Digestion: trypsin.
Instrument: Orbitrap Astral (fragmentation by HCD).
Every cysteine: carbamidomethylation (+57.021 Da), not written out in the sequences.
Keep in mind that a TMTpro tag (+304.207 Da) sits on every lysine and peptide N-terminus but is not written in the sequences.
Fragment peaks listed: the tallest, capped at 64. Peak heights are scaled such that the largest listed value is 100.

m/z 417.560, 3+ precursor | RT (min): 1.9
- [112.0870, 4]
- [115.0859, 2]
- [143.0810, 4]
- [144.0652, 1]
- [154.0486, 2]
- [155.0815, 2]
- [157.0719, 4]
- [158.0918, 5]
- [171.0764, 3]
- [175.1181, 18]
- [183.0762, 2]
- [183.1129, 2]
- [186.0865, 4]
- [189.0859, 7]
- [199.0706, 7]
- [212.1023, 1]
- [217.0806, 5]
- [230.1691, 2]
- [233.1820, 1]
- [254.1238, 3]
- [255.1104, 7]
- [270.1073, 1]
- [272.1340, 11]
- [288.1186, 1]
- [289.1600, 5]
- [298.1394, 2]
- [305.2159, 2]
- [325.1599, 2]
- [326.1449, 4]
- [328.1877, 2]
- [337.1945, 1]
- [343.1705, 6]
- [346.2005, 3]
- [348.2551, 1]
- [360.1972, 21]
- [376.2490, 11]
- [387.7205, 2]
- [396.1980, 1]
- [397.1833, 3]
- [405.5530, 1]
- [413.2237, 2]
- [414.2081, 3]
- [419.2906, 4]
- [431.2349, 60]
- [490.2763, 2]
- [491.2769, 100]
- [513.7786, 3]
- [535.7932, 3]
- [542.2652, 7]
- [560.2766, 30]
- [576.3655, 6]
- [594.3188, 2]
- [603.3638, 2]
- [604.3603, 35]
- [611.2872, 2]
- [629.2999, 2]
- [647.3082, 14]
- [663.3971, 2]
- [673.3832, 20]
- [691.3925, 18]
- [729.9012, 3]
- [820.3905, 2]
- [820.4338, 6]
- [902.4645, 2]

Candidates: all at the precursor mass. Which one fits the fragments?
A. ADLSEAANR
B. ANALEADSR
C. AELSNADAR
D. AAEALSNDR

A = ADLSEAANR. Matches among the b and y ions: 11 for A, 2 for B, 2 for C and 2 for D.

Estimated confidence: secure
Ions assigned: 112.09 = R-NH3 immonium, 115.09 = int. AA-CO, 143.08 = int. AA, 158.09 = y1-NH3, 175.12 = y1, 186.09 = int. AN, 189.09 = int. SE-CO, 199.07 = int. SE-H2O, 217.08 = int. SE, 270.11 = int. SEA-H2O, 272.13 = y2-NH3, 288.12 = int. SEA, 289.16 = y2, 305.22 = tag ion, 343.17 = y3-NH3, 348.26 = a1, 360.20 = y3, 376.25 = b1, 413.22 = y4-H2O, 414.21 = y4-NH3, 431.23 = y4, 491.28 = b2, 542.27 = y5-H2O, 560.28 = y5, 576.37 = a3, 604.36 = b3, 629.30 = y6-H2O, 647.31 = y6, 663.40 = a4, 673.38 = b4-H2O, 691.39 = b4, 820.43 = b5